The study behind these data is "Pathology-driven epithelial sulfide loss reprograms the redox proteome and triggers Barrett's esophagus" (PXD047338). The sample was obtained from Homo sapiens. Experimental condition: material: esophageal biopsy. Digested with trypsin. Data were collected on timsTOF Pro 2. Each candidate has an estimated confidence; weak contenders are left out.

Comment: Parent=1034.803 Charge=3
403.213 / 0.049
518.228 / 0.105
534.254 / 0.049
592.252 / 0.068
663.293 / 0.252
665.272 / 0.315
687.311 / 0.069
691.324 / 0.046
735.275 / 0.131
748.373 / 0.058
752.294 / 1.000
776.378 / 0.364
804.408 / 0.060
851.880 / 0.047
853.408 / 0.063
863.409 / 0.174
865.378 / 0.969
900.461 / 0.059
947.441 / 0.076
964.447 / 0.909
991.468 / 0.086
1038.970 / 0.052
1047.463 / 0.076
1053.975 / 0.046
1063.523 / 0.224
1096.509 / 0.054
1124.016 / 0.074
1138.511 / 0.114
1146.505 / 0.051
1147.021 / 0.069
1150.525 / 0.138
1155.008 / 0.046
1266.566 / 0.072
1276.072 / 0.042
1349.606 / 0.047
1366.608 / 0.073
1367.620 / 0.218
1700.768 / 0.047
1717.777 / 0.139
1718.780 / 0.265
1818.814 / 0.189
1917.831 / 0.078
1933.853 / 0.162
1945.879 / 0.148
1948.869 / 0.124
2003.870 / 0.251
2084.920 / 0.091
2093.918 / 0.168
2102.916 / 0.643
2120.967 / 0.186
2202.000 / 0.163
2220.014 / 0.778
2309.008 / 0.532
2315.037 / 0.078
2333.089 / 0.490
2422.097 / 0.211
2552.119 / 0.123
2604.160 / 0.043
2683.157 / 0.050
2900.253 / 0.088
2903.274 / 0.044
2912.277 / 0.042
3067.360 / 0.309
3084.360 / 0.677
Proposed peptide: TLYEMELSQMQSHASDTSVVLSM[Oxidation]DNNR
Assignment confidence: 40%
Alternatives: TLYDAELSQM[Dioxidation]QSHISDTSVVLSM[Oxidation]DNNR 35%
More than one peptide fits the precursor and some of the fragments.
Observed mass: 3101.387 Da
Peak annotations for the leading candidate: y4 at 518.228, y6 at 752.294, y7 at 865.378, y8 at 964.447, y9 at 1063.523, y12 at 1366.608, y6-NH3 at 735.275, b24-NH3 at 2683.157